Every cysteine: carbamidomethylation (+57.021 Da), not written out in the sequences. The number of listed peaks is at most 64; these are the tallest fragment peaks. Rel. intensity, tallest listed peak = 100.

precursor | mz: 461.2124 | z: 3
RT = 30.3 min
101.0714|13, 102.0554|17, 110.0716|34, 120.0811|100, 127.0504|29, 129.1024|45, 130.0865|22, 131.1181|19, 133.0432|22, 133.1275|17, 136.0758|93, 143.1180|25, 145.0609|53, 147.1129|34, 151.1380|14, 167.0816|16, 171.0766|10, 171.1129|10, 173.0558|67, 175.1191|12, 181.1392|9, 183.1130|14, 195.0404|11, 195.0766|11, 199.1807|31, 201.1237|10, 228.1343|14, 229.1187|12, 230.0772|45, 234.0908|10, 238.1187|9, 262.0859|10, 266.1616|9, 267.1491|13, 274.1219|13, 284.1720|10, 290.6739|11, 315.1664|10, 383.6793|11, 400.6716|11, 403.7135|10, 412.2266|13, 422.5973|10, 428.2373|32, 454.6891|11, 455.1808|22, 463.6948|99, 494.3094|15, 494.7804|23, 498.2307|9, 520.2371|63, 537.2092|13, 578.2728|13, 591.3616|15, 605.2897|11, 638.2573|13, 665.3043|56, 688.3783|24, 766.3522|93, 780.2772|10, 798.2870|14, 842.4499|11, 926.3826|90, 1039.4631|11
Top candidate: DGGLICTSCRDK
Confidence: 0.99
Monoisotopic mass: 1380.6126 Da
Precursor mass error: +2.0 ppm
Intensity explained: 53%
From protein: Coronin-1A (CORO1A, P31146)
Ion assignments: {"y1-H2O": 129.1024, "y1-NH3": 130.0865, "imm C(cam)": 133.0432, "int(GL-CO)": 143.1180, "a2": 145.0609, "y1": 147.1129, "int(GL)": 171.1129, "b2": 173.0558, "int(GGL)": 228.1343, "b3": 230.0772, "int(CT-CO)": 234.0908, "int(CT)": 262.0859, "int(IC)": 274.1219, "y6++": 383.6793, "y7-H2O++": 454.6891, "y7-NH3++": 455.1808, "y7++": 463.6948, "y8++": 520.2371, "y4": 578.2728, "y10++": 605.2897, "y5": 665.3043, "y6": 766.3522, "y7": 926.3826, "y8": 1039.4631}

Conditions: The sample under study is from Homo sapiens. Sample conditions: material: T lymphocyte nuclei; extract: TiO2 phosphopeptide enrichment; silac mix: resting vs IL-2 stimulated 5 min. Protein cleavage by trypsin. The experiment used HCD for fragmentation.